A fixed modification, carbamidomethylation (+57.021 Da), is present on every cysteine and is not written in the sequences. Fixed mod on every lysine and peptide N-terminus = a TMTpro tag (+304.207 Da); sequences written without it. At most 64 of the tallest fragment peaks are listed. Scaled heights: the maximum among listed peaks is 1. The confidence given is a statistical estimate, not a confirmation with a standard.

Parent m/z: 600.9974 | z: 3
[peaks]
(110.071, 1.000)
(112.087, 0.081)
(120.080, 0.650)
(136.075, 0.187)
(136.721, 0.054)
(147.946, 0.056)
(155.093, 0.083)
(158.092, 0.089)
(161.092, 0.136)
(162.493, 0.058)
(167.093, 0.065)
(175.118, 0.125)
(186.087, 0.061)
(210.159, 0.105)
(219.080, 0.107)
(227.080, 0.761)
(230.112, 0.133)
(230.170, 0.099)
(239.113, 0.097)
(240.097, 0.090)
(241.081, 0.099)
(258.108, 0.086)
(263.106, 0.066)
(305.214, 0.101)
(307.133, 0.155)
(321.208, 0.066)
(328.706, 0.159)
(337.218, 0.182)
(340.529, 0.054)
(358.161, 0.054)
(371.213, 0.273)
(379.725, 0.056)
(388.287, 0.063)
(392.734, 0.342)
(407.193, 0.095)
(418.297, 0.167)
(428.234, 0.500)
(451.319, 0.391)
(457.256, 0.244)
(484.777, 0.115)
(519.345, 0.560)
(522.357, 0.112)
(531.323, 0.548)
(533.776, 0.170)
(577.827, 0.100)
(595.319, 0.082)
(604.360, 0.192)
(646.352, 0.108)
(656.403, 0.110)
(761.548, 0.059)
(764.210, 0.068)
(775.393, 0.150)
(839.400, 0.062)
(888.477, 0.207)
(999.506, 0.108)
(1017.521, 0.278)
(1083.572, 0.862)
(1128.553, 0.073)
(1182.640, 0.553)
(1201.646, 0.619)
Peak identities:
- 175.118: y1
- 531.323: y5
- 646.352: y6
- 775.393: y7
- 888.477: y8
- 1017.521: y9
- 418.297: b1
- 519.345: b2
- 656.403: b3
- 328.706: b3 2+
- 392.734: b4 2+
- 457.256: b5 2+
- 158.092: y1-NH3
- 999.506: y9-H2O
- 1128.553: y10-NH3
- 595.319: precursor-NH3 3+
- 358.161: int(LED)
- 110.071: imm H
- 112.087: imm R-NH3
- 305.214: cleaved tag
Peptide: ITHQELEDLGVSR
Estimated probability: 99%
Theoretical neutral mass: 1799.9702 Da; Mass error: +0.1 ppm; Share of listed intensity explained: 37%; Cleavages seen: 9 of 12; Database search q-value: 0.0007; From protein: Connector enhancer of kinase suppressor of ras 2 (Cnksr2, Q9Z1T4); Species: Rattus norvegicus; Measured neutral mass: 1799.970 Da; Order not shown by the fragments: L9-S12

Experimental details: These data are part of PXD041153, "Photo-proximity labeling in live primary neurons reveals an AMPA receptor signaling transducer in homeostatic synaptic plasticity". The biological material was derived from Rattus norvegicus. Recorded for this sample: material: primary neurons. Protease used: trypsin. Spectrometer: Orbitrap Exploris 480. Fragments with a clear isotope pattern were recalculated as singly charged ions.